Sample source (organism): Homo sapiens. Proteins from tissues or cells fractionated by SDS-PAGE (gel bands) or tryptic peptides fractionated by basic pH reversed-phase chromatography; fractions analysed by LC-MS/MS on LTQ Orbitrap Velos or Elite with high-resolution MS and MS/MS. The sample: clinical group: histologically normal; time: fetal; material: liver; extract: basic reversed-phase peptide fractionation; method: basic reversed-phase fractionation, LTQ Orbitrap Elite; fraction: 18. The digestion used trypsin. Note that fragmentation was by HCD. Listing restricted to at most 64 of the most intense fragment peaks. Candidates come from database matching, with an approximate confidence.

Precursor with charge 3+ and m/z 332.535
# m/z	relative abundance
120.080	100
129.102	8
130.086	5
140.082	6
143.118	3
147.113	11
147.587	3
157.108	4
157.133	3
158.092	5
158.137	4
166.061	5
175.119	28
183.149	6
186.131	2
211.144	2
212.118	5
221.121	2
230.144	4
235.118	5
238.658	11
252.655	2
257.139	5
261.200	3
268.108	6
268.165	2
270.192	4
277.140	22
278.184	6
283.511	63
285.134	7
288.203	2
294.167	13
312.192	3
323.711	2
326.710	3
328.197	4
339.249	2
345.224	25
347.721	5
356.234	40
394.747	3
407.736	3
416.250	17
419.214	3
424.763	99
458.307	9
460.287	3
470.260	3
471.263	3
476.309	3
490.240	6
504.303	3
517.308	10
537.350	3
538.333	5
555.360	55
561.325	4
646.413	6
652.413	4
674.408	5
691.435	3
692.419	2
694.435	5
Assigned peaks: 175.119 [y1 +R], 288.203 [y2 +L], 345.224 [y3 +G], 458.307 [y4 +I], 555.360 [y5 +P], 278.184 [y5++], 356.234 [y6++ +R], 424.763 [y7++ +H], 283.511 [y7+++], 285.134 [b2 +FH], 221.121 [b3++ +R], 157.108 [y1-H2O], 158.092 [y1-NH3], 270.192 [y2-H2O], 328.197 [y3-NH3], 538.333 [y5-NH3], 694.435 [y6-NH3], 347.721 [y6-NH3++], 416.250 [y7-NH3++], 212.118 [b3-H2O++], 257.139 [a2], 183.149 [int PI-CO], 211.144 [int PI], 268.165 [int PIG], 294.167 [int HR], 504.303 [int HRPI], 120.080 [immonium F]
Proposed peptide: FHRPIGLR, 0.99
Matched intensity: 75% | Protein match: Ankyrin-1 (ANK1, P16157) | Protein's organism: Homo sapiens | Measured neutral mass: 994.583 Da